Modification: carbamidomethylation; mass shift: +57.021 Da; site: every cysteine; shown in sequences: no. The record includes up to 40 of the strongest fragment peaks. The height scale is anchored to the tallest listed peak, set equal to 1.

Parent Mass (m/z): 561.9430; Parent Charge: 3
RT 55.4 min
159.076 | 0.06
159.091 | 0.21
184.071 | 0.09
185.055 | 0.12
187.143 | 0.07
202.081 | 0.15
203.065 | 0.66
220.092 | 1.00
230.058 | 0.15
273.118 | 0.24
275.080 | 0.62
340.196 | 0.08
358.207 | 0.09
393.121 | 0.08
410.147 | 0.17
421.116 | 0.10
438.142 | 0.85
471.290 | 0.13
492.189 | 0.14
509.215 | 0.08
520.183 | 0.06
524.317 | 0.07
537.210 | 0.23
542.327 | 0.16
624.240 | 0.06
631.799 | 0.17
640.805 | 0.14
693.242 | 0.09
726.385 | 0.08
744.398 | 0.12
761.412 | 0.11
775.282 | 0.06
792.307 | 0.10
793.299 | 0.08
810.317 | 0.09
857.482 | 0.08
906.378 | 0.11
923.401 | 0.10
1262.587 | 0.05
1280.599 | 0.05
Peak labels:
- y2, 220.092
- b3, 438.142
- y2-NH3, 203.065
- b2, 275.080
- y3-H2O, 273.118
- b4, 537.210
- immonium W, 159.091
- a3, 410.147
- b10-H2O^2+, 631.799
- y2-H2O, 202.081
- b10^2+, 640.805
- internal-IKQT, 471.290
- y7, 761.412
- b7-NH3, 906.378
- b6-H2O, 792.307
- b7, 923.401
- b3-NH3, 421.116
- internal-KQT, 358.207
- b6, 810.317
- b6-NH3, 793.299
- internal-KQT-H2O, 340.196
- a4, 509.215
- b5, 624.240
- internal-AS, 159.076
- b4-NH3, 520.183
- b10-H2O, 1262.587
- b10, 1280.599
Candidates: {"CNYVSWIKQTIASN": "99%"}
PTMs: only the fixed ones
Molecular formula: C74H114N20O23S
Monoisotopic mass: 1682.8086 Da
Precursor error: -0.9 ppm
Species: Bos taurus
Measured neutral mass: 1682.807 Da
Termini: one end was not made by the enzyme

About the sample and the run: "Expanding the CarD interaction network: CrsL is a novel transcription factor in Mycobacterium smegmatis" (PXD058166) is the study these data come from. The origin of the sample is Mycolicibacterium smegmatis. Recorded for this sample: material: cells; genotype: ApeB-FLAG; treatment: anhydrotetracycline induction; dose: 10 ng/mL anhydrotetracycline; time: stationary phase (24 h); medium: Middlebrook 7H9 with 0.2% glycerol and 0.05% Tween 80; extract: anti-FLAG immunoprecipitation eluate. The proteins underwent trypsin digestion. The measurements used Orbitrap Fusion Lumos as the mass spectrometer and HCD for fragmentation.